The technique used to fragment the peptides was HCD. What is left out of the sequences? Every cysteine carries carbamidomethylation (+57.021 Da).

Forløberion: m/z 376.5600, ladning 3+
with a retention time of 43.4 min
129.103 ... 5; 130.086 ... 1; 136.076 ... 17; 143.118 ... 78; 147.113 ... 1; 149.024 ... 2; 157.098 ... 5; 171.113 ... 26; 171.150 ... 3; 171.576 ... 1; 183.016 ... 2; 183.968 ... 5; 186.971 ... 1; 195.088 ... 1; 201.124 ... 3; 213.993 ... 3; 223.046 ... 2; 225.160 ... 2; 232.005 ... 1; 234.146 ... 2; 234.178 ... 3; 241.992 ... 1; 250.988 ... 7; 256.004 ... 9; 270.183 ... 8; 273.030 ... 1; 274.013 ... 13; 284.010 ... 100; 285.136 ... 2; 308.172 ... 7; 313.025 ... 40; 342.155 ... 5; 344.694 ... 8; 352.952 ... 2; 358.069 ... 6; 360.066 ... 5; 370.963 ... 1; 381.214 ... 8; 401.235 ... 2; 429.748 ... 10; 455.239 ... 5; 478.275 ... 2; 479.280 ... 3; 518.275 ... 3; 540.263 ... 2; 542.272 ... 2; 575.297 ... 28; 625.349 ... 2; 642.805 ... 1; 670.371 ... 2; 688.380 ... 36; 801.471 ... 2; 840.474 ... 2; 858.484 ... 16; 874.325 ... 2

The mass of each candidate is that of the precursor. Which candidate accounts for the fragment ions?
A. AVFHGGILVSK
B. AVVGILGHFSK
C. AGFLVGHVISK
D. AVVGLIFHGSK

AVVGILGHFSK, candidate B. Ion types: b and y; matched: 5 for A, 14 for B, 2 for C and 12 for D.

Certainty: 0.99
Ion assignments: {"129.103": "y1-H2O+", "130.086": "y1-NH3+", "143.118": "a2+", "147.113": "y1+", "157.098": "int. VG", "171.113": "b2+", "195.088": "int. GH", "234.146": "y2+", "270.183": "b3+", "285.136": "int. HF", "308.172": "int. LGH", "342.155": "int. GHF", "344.694": "y6++", "381.214": "y3+", "401.235": "y7++", "429.748": "y8++", "455.239": "int. LGHF", "479.280": "y9++", "518.275": "y4+", "575.297": "y5+", "670.371": "y6-H2O+", "688.380": "y6+", "801.471": "y7+", "840.474": "y8-H2O+", "858.484": "y8+"}